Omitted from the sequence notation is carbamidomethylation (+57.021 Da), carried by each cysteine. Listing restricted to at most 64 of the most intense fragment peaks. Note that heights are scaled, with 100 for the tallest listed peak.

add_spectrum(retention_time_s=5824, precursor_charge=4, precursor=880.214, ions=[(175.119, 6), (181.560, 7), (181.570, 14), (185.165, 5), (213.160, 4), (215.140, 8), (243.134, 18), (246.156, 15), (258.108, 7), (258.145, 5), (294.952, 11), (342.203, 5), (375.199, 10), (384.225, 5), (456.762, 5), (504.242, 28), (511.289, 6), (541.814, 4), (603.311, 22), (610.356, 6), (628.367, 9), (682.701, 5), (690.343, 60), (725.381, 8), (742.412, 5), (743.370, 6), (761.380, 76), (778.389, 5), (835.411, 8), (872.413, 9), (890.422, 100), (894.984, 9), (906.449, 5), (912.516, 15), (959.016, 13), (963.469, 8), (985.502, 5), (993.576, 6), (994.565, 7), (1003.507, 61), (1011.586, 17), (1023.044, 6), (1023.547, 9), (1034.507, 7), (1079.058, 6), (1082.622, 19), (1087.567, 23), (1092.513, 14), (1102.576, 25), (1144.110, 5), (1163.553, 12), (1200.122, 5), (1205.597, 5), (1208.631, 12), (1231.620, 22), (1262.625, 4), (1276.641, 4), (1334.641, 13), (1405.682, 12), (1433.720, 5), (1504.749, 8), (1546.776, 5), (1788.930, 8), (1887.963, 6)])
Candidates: unknown
Observed mass: 3516.827 Da

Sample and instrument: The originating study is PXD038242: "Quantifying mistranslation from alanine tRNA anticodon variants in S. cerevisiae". Sample organism: Saccharomyces cerevisiae. Conditions of this sample: material: cells; medium: medium lacking leucine and uracil. Proteolysis: trypsin. Instrument: Orbitrap Eclipse (fragmentation by HCD).